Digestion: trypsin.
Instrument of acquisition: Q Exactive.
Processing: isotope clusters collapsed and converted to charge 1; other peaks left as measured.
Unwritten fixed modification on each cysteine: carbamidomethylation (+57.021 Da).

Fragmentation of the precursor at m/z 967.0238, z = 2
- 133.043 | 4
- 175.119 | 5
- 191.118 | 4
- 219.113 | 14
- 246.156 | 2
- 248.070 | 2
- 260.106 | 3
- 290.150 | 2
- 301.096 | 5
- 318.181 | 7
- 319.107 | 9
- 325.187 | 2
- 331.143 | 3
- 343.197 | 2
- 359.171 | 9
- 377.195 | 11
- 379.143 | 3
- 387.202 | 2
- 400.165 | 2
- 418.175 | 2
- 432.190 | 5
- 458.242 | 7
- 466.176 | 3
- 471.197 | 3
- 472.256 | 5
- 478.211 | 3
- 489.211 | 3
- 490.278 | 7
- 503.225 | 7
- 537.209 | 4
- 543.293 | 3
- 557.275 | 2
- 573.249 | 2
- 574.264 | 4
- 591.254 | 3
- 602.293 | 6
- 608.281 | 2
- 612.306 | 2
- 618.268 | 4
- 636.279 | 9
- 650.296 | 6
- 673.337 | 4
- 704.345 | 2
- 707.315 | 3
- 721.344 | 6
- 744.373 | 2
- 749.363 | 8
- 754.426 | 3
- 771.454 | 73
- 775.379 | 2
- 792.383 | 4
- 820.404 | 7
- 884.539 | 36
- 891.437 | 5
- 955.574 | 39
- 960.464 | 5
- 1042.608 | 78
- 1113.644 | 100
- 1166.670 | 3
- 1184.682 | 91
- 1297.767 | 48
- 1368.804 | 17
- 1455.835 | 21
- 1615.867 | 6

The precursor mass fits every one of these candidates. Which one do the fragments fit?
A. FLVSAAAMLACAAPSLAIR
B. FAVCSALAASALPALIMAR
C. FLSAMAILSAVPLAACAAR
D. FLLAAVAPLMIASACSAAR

Best fit: B

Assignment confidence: 99%
Assignments: imm(C(cam)) (133.043), y1 (175.119), a2 (191.118), b2 (219.113), y2 (246.156), internal CS (248.070), internal VC (260.106), internal CSA-H2O (301.096), b3 (318.181), internal CSA (319.107), internal AVC (331.143), internal SALA (343.197), y3 (377.195), internal AVCS (418.175), internal CSAL (432.190), b4 (478.211), y4 (490.278), b6-H2O (618.268), b6 (636.279), b7 (749.363), y7-NH3 (754.426), y7 (771.454), b8 (820.404), y8 (884.539), b9 (891.437), y9 (955.574), b10-H2O (960.464), y10 (1042.608), y11 (1113.644), y12-H2O (1166.670), y12 (1184.682), y13 (1297.767), y14 (1368.804), y15 (1455.835), y16 (1615.867)